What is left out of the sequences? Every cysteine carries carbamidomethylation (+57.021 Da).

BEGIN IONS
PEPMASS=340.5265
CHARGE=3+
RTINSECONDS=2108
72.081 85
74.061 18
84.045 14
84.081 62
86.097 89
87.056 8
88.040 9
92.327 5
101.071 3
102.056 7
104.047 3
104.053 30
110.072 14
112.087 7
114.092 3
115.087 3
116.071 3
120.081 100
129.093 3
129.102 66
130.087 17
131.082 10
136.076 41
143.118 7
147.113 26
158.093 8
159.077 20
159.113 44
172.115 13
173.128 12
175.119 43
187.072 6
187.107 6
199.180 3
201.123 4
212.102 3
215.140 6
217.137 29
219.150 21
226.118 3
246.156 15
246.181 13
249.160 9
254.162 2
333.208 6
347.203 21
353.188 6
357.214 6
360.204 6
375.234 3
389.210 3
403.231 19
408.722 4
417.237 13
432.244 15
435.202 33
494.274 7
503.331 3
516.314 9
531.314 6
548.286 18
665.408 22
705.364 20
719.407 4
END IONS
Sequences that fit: {"SVKPNFTAR": "confident, 99%"}
Chemical formula: C45H74N14O13 | Bonds covered: 6 of 8 | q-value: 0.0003 | Protein: Nucleolar protein 11 (Nol11, Q8BJW5) | Protein's organism: Mus musculus | Measured neutral mass: 1018.558 Da | Stretches of unproven order: S1-V2, P4-N5
Assignments: V immonium = 72.081, T immonium = 74.061, K-NH3 immonium = 84.081, N immonium = 87.056, R-NH3 immonium = 112.087, F immonium = 120.081, y1-NH3 = 158.093, a2 = 159.113, y1 = 175.119, b2 = 187.107, y2 = 246.156, y3 = 347.203, y6++ = 353.188, y7-NH3++ = 408.722, y7++ = 417.237, y4 = 494.274, y6 = 705.364

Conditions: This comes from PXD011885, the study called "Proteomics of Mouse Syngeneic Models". The sample originates from Mus musculus. The protein sample was treated with trypsin for digestion. Note that the data were acquired on Q Exactive with HCD fragmentation.